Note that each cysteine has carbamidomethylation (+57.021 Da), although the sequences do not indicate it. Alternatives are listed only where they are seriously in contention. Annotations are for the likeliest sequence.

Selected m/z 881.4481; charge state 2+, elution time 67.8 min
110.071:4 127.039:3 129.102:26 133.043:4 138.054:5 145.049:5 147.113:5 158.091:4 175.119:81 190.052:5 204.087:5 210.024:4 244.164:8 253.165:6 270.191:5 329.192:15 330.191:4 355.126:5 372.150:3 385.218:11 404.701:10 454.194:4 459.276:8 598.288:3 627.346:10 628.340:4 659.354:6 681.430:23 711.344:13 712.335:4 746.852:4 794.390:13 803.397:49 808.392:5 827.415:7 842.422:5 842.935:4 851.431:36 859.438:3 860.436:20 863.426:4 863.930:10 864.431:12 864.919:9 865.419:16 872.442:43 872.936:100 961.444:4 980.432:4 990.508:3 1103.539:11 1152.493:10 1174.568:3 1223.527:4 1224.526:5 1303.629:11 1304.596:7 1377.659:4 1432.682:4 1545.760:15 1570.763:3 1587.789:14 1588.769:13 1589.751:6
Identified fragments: 175.119 is y1 +R, 459.276 is y3 +QR, 659.354 is y5 +AE, 1377.659 is y11, 746.852 is y12++ +D, 270.191 is b2 +IR, 385.218 is b3 +D, 627.346 is b5 +LE, 827.415 is b7 +AE, 1103.539 is b9 +FE, 1174.568 is b10 +A, 1303.629 is b11 +E, 1587.789 is b13 +QR, 794.390 is b13++, 158.091 is y1-NH3, 253.165 is b2-NH3, 1570.763 is b13-NH3, 872.442 is precursor-H2O++, 872.936 is precursor-NH3++
Putative peptide: IRDLEAEFEAEQRR - near certain
Mods: none | Chemical formula: C74H120N24O26 | Calculated monoisotopic mass: 1760.8806 Da | Matched intensity: 46% | Bonds covered: 8 of 13 | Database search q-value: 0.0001 | From protein: Paramyosin (DPMN_112278, A0A9D4QQI0) | Residues: 742-755 | Observed mass: 1760.882 Da | Order not fixed by the main ion series: I1-R2, L4-E5, A6-E7, F8-E9, Q12-R13

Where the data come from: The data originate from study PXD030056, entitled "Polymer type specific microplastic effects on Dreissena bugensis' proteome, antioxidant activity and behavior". Sample from Dreissena rostriformis bugensis. For digestion, trypsin was used. Measured on Q Exactive HF-X.